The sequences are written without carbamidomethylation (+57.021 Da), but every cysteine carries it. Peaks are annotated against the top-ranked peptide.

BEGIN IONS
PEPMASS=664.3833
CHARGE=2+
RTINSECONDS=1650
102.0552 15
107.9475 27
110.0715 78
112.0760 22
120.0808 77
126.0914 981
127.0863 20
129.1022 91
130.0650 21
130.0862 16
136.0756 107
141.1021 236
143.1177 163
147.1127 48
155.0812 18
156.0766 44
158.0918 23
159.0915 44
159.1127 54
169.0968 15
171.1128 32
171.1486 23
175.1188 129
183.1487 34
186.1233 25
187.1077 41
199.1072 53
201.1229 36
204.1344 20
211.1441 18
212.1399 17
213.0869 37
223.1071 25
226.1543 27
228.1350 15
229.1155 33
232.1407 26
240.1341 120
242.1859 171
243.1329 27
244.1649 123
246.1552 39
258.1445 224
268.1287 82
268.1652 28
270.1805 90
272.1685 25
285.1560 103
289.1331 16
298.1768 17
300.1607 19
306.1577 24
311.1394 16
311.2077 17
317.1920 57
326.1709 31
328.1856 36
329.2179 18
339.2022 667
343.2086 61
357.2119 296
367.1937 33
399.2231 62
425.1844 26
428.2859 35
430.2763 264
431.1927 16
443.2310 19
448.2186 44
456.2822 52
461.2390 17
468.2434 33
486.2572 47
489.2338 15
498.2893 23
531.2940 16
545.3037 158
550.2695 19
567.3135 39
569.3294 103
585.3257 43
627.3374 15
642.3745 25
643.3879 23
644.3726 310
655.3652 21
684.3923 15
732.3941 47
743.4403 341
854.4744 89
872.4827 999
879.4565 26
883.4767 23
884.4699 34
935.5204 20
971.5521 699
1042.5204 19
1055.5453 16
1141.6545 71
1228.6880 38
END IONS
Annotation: 175.12 is y1+ | 246.16 is y2+ | 317.19 is y3+ | 430.28 is y4+ | 545.30 is y5+ | 644.37 is y6+ | 743.44 is y7+ | 872.48 is y8+ | 971.55 is y9+ | 1141.65 is y10+ | 1228.69 is y11+ | 187.11 is b2+ | 357.21 is b3+ | 456.28 is b4+ | 585.33 is b5+ | 684.39 is b6+ | 158.09 is y1-NH3+ | 854.47 is y8-H2O+ | 169.10 is b2-H2O+ | 339.20 is b3-H2O+ | 567.31 is b5-H2O+ | 159.11 is a2+ | 329.22 is a3+ | 428.29 is a4+ | 240.13 is internal SK[Acetyl]-H2O | 242.19 is internal K[Acetyl]V-CO | 258.14 is internal SK[Acetyl] | 270.18 is internal K[Acetyl]V | 328.19 is internal VEV | 399.22 is internal K[Acetyl]VE | 486.26 is internal SK[Acetyl]VE | 498.29 is internal K[Acetyl]VEV | 102.06 is Imm-E | 126.09 is Imm-K(ac)-NH3 | 143.12 is Imm-K(ac)
Proposed peptides:
1. VSK[Acetyl]VEVVDLAAR	99%
PTMs: acetylation on K3; Elemental formula: C58H102N16O19; Precursor error: +1.0 ppm; Intensity explained: 72%; Observed mass: 1326.752 Da; Order not shown by the fragments: none

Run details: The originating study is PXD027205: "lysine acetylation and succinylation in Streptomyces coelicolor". Source species: Streptomyces coelicolor. Sample conditions: strain: M145; material: mycelium cells; medium: TSB with 50 mM glucose; time: log phase, 2 days. Peptides were produced with trypsin as the protease. Run on Q Exactive HF-X, fragmented with HCD.